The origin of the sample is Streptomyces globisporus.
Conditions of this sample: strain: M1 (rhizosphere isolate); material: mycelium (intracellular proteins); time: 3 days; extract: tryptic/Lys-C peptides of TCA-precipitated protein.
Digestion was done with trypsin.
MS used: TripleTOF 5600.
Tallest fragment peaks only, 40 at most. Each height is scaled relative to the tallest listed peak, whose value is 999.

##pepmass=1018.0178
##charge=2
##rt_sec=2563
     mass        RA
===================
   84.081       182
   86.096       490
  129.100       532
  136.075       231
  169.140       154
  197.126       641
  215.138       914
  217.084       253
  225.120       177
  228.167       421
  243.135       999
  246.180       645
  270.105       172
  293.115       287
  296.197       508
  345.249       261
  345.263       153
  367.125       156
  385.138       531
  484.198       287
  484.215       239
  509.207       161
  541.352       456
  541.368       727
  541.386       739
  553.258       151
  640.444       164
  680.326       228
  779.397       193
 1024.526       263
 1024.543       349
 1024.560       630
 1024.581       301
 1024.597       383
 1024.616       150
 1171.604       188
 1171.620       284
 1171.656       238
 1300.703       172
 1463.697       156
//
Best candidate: ELLSEYEFPGDDVPVVKV 90%
Elemental formula: C94H143N19O31
Monoisotopic mass: 2034.0197 Da
Taxon: Streptomyces globisporus
Order not shown by the fragments: E1-L2, L3-Y6, P9-D12, P14-V15, K17-V18
Explained peaks:
* 84.08 = immonium K-NH3
* 86.10 = immonium L/I
* 136.08 = immonium Y
* 197.13 = int VP
* 215.14 = a2
* 225.12 = b2-H2O
* 243.14 = b2
* 246.18 = y2
* 270.11 = int PGD
* 296.20 = int VPV
* 345.25 = y3
* 541.37 = y5
* 640.44 = y6
* 1024.56 = y10
* 1171.62 = y11
* 1300.70 = y12